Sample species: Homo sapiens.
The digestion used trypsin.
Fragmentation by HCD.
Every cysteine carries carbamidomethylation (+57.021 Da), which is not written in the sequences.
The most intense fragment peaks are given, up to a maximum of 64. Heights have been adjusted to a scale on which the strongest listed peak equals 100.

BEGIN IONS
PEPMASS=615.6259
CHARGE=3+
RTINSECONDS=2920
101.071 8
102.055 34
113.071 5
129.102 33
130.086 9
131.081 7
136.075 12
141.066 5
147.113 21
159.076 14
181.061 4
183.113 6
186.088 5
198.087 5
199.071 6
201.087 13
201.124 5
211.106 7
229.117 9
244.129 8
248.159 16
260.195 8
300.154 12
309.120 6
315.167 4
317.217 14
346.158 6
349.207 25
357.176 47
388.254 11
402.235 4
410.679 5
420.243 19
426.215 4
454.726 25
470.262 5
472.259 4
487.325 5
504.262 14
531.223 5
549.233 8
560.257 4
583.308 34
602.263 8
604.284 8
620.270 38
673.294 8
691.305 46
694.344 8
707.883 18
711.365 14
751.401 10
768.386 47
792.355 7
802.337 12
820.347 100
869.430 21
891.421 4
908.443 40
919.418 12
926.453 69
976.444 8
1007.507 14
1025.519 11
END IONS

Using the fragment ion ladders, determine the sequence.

For precursor m/z 615.6259 and charge 3+: neutral mass 1843.856 Da.

For the y series, read from the C-terminus and start from water plus a proton (19.018):
y1 147.113: +128.095 = K
y2 248.159: +101.046 = T
y3 349.207: +101.048 = T
y4 420.243: +71.036 = A
y5 583.308: +163.065 = Y
y6 711.365: +128.057 = Q
y7 768.386: +57.021 = G
y8 869.430: +101.044 = T
y9 926.453: +57.023 = G
y10 1025.519: +99.066 = V
From the final y ion to the full peptide (MH+): 819.34 = an unresolved gap

The b ladder begins at 1.007 (a proton) and is read from the N-terminus:
b2 244.129: +243.122 = a gap that may be D + K, or R + S (this step gives no order)
b? 549.233: +305.104 = an unresolved gap
b? 620.270: +71.037 = A
b? 691.305: +71.035 = A
b? 820.347: +129.042 = E
b? 919.418: +99.071 = V
b? 976.444: +57.026 = G

Result: [243.122 Da][305.104 Da]AAEVGTGQYATTK, incomplete where a mass is shown.

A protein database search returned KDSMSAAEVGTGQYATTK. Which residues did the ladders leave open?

243.122 = KD (calculated 243.122)
305.104 = SMS (calculated 305.105)
Its calculated mass is 1843.862 Da, and the precursor gives 1843.856.

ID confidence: 99%
Matched peaks: {"101.071": "imm(Q)", "102.055": "imm(E)", "129.102": "y1-H2O", "130.086": "y1-NH3", "131.081": "internal SA-CO", "136.075": "imm(Y)", "141.066": "internal SA-H2O", "147.113": "y1", "159.076": "internal SA", "186.088": "internal GQ", "201.087": "internal AE", "201.124": "internal EV-CO", "211.106": "internal EV-H2O", "229.117": "internal EV", "244.129": "b2", "248.159": "y2", "300.154": "internal AEV", "315.167": "internal VGTG", "346.158": "b7 2+", "349.207": "y3", "357.176": "internal AEVG", "402.235": "y4-H2O", "410.679": "b8 2+", "420.243": "y4", "426.215": "y8-H2O 2+", "454.726": "y9-H2O 2+", "504.262": "y10-H2O 2+", "531.223": "b5-H2O", "549.233": "b5", "583.308": "y5", "602.263": "b6-H2O", "620.270": "b6", "673.294": "b7-H2O", "691.305": "b7", "694.344": "y6-NH3", "711.365": "y6", "768.386": "y7", "792.355": "a8", "802.337": "b8-H2O", "820.347": "b8", "869.430": "y8", "891.421": "a9", "908.443": "y9-H2O", "919.418": "b9", "926.453": "y9", "976.444": "b10", "1007.507": "y10-H2O", "1025.519": "y10"}